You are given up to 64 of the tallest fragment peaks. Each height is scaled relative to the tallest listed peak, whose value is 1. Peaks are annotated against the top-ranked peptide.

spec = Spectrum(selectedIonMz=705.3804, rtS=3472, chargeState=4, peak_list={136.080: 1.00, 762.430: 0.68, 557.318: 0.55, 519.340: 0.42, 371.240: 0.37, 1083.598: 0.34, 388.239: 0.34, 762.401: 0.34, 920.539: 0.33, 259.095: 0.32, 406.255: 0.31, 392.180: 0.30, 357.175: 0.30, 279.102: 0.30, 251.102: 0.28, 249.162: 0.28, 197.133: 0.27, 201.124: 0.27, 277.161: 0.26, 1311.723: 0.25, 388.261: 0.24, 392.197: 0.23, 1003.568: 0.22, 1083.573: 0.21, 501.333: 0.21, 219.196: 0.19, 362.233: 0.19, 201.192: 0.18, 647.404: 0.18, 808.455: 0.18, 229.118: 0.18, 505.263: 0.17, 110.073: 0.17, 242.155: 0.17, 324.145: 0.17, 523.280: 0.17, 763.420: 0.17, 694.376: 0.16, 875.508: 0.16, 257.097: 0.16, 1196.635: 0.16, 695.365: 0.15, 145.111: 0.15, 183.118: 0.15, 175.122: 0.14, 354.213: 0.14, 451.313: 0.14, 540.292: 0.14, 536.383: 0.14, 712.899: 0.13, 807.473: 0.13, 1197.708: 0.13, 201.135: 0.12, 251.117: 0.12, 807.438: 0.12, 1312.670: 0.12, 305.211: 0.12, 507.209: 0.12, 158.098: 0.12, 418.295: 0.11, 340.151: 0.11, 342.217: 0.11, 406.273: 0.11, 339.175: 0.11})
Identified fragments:
175.122	y1 +R
371.240	y3 +PV
557.318	y4 +W
694.376	y5 +H
807.473	y6 +I
920.539	y7 +L
1083.598	y8 +Y
1311.723	y10 +DL
712.899	y11^2+ +L
406.255	b1 +(itraq8)-T
519.340	b2 +L
647.404	b3 +Q
762.430	b4 +D
875.508	b5 +L
1003.568	b6 +Q
354.213	y3-NH3
540.292	y4-NH3
339.175	y5-NH3^2+
501.333	b2-H2O
357.175	int(LQD)
392.180	int(LDY)
505.263	int(LDYL)
507.209	int(DYLD)
110.073	immonium H
305.211	intact tag
Proposed sequence: (itraq8)-TLQDLQLDYLDLYLIHWPVR
ID confidence: 0.99
Other candidates: nothing close
Molecular formula: C126[13C]7H204N31[15N]O35
Intensity explained: 43%
Bonds covered: 15 of 19
Residues whose order the peaks leave open: L7-Y9, D11-L12, P18-V19

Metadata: Source organism: Arachis hypogaea. Experimental condition: run type: fraction series; material: shell; extract: high-pH reversed-phase peptide fraction; itraq channels: mixed treatment conditions. Protease used: trypsin. The instrument in this experiment was TripleTOF 5600.